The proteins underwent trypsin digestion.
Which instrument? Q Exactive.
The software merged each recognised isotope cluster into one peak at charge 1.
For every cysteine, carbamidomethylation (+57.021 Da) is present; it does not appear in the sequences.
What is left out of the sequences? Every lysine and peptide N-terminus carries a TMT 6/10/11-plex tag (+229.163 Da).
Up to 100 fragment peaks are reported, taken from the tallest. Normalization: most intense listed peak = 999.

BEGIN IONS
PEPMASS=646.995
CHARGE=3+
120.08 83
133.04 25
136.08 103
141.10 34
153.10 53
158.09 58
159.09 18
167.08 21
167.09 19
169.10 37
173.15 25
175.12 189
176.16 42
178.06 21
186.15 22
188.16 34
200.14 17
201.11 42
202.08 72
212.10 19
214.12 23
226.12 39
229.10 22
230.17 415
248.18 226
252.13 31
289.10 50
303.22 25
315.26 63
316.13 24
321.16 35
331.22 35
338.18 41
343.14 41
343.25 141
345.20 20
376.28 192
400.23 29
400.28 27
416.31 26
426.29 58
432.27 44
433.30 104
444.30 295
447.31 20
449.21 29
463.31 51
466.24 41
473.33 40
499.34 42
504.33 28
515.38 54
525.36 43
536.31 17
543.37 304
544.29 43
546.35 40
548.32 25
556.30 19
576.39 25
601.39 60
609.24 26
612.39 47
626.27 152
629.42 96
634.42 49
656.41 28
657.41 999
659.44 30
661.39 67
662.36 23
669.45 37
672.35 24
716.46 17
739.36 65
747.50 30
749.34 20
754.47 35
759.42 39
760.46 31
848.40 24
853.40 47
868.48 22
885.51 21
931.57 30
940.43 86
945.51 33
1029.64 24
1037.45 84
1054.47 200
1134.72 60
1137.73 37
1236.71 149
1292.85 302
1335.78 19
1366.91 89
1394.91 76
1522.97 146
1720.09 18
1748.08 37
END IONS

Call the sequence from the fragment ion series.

Given a precursor m/z of 646.995 and a charge of 3+, the neutral mass equals 1937.963 Da.

Take water plus a proton (19.018) as the start and read the y series from the C-terminus:
y1 175.12: +156.10 = R
y2 338.18: +163.06 = Y
y3 466.24: +128.06 = Q
y4 626.27: +160.03 = C(+57.02)
y5 739.36: +113.09 = L/I
y6 853.40: +114.04 = N
y7 940.43: +87.03 = S
y8 1054.47: +114.04 = N
Last y -> MH+ (whole peptide): 884.50 = a gap, left open

Take a proton (1.007) as the start and read the b series from the N-terminus:
b1 343.25: +342.24 = L/I with the terminal +229.16
b2 444.30: +101.05 = T
b3 543.37: +99.07 = V
b4 657.41: +114.04 = N
b5 754.47: +97.06 = P
b6 885.51: +131.04 = M

For the matched peptide, LTVNPMNSNICQYR, the calculated mass is 1937.965 Da. The steps do not tell L from I, so the letters chosen there are not shown by the ladders.

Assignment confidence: near certain
Identified fragments:
133.04: imm(C(cam))
136.08: imm(Y)
158.09: y1-NH3
175.12: y1
201.11: internal-PM-CO
202.08: internal-NS
212.10: internal-NP
214.12: internal-VN
229.10: internal-PM
230.17: tag ion
289.10: internal-CQ
315.26: a1
316.13: internal-NSN
321.16: y2-NH3
338.18: y2
343.14: internal-NPM
343.25: b1
416.31: a2
426.29: b2-H2O
444.30: b2
449.21: y3-NH3
466.24: y3
515.38: a3
525.36: b3-H2O
543.37: b3
609.24: y4-NH3
626.27: y4
629.42: a4
657.41: b4
739.36: y5
754.47: b5
853.40: y6
868.48: b6-NH3
885.51: b6
940.43: y7
1037.45: y8-NH3
1054.47: y8